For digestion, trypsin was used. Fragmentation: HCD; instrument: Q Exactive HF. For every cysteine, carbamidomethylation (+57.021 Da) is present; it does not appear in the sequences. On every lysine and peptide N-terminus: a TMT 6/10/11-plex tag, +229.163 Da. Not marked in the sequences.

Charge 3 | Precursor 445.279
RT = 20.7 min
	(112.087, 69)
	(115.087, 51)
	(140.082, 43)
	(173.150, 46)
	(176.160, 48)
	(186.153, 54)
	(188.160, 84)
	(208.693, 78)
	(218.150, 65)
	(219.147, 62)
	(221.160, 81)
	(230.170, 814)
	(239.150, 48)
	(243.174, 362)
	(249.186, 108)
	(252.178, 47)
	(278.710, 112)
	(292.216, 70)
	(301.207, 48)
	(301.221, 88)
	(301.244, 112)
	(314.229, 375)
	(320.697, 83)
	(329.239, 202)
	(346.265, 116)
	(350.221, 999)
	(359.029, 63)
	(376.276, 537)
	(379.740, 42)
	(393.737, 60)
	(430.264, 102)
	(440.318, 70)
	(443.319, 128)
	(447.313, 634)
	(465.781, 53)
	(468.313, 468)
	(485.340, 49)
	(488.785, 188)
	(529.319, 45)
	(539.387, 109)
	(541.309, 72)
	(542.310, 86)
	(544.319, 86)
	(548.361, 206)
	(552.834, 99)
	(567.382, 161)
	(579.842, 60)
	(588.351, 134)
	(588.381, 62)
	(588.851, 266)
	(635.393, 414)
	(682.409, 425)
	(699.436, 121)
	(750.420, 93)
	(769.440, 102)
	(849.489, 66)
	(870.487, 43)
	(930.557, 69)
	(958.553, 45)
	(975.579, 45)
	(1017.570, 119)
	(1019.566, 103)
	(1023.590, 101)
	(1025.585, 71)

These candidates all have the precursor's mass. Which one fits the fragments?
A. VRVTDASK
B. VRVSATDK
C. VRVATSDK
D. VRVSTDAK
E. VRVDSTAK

Choose E, VRVDSTAK.

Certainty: confident, 99%
Assigned peaks: 350.221 -> b4++; 230.170 -> tag ion; 447.313 -> y2; 376.276 -> y1; 468.313 -> b2-NH3; 682.409 -> b4-NH3; 635.393 -> y4; 243.174 -> b2++; 548.361 -> y3; 329.239 -> b1; 567.382 -> b3-NH3; 699.436 -> b4; 301.244 -> a1; 769.440 -> b5-NH3; 750.420 -> y5; 112.087 -> immonium R-NH3; 930.557 -> a7; 849.489 -> y6; 393.737 -> b5++; 485.340 -> b2; 958.553 -> b7; 870.487 -> b6-NH3